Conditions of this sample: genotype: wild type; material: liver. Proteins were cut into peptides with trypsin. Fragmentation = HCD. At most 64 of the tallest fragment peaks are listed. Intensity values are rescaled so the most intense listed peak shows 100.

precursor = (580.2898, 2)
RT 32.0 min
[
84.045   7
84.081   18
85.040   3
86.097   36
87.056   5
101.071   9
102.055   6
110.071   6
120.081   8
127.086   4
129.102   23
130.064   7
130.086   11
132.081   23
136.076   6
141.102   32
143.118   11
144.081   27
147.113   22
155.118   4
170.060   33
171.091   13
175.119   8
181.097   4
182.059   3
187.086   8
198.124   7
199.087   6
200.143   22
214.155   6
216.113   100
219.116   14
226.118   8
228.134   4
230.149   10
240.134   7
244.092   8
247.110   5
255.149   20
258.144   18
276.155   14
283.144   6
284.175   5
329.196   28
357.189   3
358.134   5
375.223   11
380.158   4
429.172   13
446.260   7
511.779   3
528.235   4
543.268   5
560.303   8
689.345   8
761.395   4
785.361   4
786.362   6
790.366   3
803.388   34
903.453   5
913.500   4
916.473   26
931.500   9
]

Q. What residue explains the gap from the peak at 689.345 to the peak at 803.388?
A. A difference of 114.043 is observed; it matches asparagine (N), residue mass 114.043.

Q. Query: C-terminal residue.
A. Lysine, written K.

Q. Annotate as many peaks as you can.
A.
| m/z | ion |
|---|---|
| 216.113 | a1 |
| 86.097 | Imm-L/I |
| 803.388 | y7 |
| 329.196 | a2 |
| 916.473 | y8 |
| 129.102 | y1-H2O |
| 147.113 | y1 |
| 84.081 | Imm-K-NH3 |
| 258.144 | y2-H2O |
| 276.155 | y2 |
| 429.172 | NENA internal |
| 375.223 | y3 |
| 130.086 | y1-NH3 |
| 560.303 | y5 |
| 689.345 | y6 |
| 244.092 | NE internal |
| 84.045 | Imm-E-H2O |
| 446.260 | y4 |
| 102.055 | Imm-E |
| 786.362 | y7-NH3 |
| 87.056 | Imm-N |
| 358.134 | NEN internal |
| 228.134 | LN internal |
| 785.361 | b6 |
| 357.189 | b2 |

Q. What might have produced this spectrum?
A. [Carbamidomethyl]-WLNENAVEK, probable

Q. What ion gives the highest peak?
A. That's a1 at m/z 216.113, in other words the first residue (W), charge 1+, minus CO.

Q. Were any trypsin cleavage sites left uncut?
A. No missed sites.